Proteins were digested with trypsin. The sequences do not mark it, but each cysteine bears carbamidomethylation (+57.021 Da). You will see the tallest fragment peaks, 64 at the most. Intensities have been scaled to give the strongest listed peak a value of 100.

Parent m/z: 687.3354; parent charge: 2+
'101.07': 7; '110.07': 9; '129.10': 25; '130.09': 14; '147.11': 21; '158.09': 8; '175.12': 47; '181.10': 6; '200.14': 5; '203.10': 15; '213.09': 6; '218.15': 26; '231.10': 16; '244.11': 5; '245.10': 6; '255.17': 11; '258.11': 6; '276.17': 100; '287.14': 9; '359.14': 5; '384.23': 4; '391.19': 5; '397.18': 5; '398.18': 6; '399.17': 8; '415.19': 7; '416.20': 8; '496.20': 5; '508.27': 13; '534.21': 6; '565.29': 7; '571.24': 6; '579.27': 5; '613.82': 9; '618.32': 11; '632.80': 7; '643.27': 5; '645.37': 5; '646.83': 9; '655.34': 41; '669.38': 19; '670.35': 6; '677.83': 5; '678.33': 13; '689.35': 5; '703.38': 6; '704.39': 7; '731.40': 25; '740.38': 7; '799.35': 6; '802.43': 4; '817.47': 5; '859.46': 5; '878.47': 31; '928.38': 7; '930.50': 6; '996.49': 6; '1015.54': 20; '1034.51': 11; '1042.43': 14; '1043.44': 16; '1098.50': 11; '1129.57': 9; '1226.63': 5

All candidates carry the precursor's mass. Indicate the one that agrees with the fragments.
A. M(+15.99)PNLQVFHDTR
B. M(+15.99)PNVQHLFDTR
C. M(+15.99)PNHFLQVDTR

(C)
Matched b and y ions per candidate: 12 for A, 12 for B and 17 for C.

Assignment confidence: firm
Interpreted peaks: 101.07: imm Q | 110.07: imm H | 158.09: y1-NH3 | 175.12: y1 | 181.10: b2-CH4SO | 245.10: b2 | 276.17: y2 | 359.14: b3 | 391.19: y3 | 496.20: b4 | 508.27: y8(2+) | 565.29: y9(2+) | 579.27: b5-CH4SO | 613.82: y10(2+) | 618.32: y5 | 643.27: b5 | 655.34: prec-CH4SO(2+) | 678.33: prec-H2O(2+) | 731.40: y6 | 878.47: y7 | 1015.54: y8 | 1034.51: b9-CH4SO | 1098.50: b9 | 1129.57: y9 | 1226.63: y10